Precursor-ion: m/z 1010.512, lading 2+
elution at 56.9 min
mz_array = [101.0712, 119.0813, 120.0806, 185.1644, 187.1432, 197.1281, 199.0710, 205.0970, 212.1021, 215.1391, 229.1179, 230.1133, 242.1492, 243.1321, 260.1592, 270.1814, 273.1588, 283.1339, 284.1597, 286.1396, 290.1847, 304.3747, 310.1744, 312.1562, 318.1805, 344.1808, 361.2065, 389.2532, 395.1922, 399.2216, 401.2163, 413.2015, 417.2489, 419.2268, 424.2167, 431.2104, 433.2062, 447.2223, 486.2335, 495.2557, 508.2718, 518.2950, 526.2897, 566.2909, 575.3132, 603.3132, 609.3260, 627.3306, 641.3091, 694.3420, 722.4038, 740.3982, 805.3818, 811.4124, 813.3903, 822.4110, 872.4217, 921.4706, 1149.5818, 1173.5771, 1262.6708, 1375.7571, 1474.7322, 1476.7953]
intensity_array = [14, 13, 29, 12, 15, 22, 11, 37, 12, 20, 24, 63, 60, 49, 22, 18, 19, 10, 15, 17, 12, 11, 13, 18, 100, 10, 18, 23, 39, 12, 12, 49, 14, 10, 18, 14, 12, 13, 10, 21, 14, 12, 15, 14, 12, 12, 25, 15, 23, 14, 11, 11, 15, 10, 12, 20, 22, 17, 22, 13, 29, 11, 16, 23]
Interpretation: FGIVEGLMTTVHAMTATQL - secure, 99%
Modifications: none
Elemental formula: C89H146N22O27S2
Calculated mass: 2019.0169 Da
Share of listed intensity explained: 41%
Cleavages seen: 9 of 18
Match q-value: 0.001
Precursor neutral mass: 2019.009 Da
Termini: one end was not made by the enzyme
Ions assigned: Q immonium (101.0712), F immonium (120.0806), b2 (205.0970), y2-H2O (242.1492), y2-NH3 (243.1321), y2 (260.1592), internal GIV (270.1814), internal VEG (286.1396), a3 (290.1847), b3 (318.1805), y3-NH3 (344.1808), y3 (361.2065), a4 (389.2532), internal GIVE (399.2216), b4 (417.2489), internal MTTV (433.2062), internal LMTT (447.2223), a6 (575.3132), b6 (603.3132), y8 (872.4217), y11 (1173.5771), y14 (1474.7322)

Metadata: The sample comes from Prorocentrum donghaiense. Conditions of this sample: material: cells (field phytoplankton); setting: coastal sea, dinoflagellate bloom area; extract: tryptic peptides, high-pH reversed-phase fraction. Digestion of the proteins employed trypsin. The peptide ions were fragmented by HCD; the mass spectrometer was Q Exactive HF.